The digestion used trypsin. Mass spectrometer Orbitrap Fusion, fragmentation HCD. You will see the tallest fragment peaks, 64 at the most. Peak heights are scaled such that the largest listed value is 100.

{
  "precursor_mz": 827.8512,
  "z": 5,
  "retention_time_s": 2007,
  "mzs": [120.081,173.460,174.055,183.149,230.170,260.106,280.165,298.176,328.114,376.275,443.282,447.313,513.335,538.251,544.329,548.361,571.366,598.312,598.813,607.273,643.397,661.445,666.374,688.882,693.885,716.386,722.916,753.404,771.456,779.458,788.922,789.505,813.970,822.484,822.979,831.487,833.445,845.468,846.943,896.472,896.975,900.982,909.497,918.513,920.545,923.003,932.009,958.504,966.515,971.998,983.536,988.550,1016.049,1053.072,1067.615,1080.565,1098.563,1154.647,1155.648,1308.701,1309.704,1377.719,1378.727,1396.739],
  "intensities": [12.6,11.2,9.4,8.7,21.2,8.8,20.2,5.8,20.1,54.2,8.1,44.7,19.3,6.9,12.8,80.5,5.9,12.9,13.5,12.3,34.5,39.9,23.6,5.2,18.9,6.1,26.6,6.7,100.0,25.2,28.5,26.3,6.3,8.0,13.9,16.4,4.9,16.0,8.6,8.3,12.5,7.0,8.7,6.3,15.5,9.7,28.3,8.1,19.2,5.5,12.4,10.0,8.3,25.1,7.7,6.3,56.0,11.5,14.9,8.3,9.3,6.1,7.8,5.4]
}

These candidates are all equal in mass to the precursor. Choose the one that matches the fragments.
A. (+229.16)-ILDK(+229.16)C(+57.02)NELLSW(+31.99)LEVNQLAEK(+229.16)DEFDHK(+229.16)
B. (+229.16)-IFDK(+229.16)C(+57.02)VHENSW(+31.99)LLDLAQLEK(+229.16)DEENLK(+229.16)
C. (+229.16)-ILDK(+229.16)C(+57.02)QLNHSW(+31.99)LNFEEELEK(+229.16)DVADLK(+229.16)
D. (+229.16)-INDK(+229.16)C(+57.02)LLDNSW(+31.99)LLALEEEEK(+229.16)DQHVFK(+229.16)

A
The b and y ion matches total 18 for A, 2 for B, 2 for C and 1 for D.

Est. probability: 0.90
Identified fragments:
| m/z | ion |
|---|---|
| 120.081 | F immonium |
| 230.170 | cleaved tag |
| 376.275 | y1 |
| 513.335 | y2 |
| 571.366 | b3 |
| 666.374 | b7(2+) |
| 688.882 | y7(2+) |
| 722.916 | b8(2+) |
| 753.404 | y8(2+) |
| 779.458 | b9(2+) |
| 788.922 | y9(2+) |
| 813.970 | b10-H2O(2+) |
| 822.979 | b10(2+) |
| 845.468 | y10(2+) |
| 900.982 | y11-NH3(2+) |
| 909.497 | y11(2+) |
| 923.003 | b11-H2O(2+) |
| 932.009 | b11(2+) |
| 966.515 | y12(2+) |
| 988.550 | b12(2+) |
| 1016.049 | y13(2+) |
| 1053.072 | b13(2+) |
| 1080.565 | y14(2+) |